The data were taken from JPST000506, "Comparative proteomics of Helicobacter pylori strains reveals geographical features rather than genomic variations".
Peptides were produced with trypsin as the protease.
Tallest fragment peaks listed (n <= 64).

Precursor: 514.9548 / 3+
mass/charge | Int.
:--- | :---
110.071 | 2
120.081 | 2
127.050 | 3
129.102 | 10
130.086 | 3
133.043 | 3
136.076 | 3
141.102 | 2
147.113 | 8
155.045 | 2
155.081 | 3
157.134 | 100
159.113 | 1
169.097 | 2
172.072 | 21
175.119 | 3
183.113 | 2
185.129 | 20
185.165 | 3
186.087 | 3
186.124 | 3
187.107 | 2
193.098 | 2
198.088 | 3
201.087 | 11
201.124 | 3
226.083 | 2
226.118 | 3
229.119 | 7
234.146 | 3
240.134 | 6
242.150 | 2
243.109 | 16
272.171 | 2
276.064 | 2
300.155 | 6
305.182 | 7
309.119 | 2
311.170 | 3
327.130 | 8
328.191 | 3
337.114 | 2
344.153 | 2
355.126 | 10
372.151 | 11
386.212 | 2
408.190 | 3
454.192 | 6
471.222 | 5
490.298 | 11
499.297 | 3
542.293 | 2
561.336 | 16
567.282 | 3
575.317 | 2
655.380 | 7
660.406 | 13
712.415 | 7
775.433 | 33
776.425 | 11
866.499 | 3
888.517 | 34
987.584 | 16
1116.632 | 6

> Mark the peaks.
129.102: y1-H2O, 130.086: y1-NH3, 147.113: y1, 157.134: a2, 172.072: internal GN, 185.129: b2, 186.087: internal NA, 201.087: internal AE, 201.124: internal EV-CO, 229.119: internal EV, 234.146: y2, 242.150: b3, 243.109: internal GNA, 300.155: internal AEV, 305.182: y3, 372.151: internal GNAE, 490.298: y4, 561.336: y5, 660.406: y6, 775.433: y7, 888.517: y8, 987.584: y9, 1116.632: y10

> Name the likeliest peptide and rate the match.
AIGNAEVIDVAK(cam)ASK - fairly confident, 90%

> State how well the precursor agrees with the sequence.
The theoretical value, m/z 514.9544, yields a relative error of +0.8 ppm.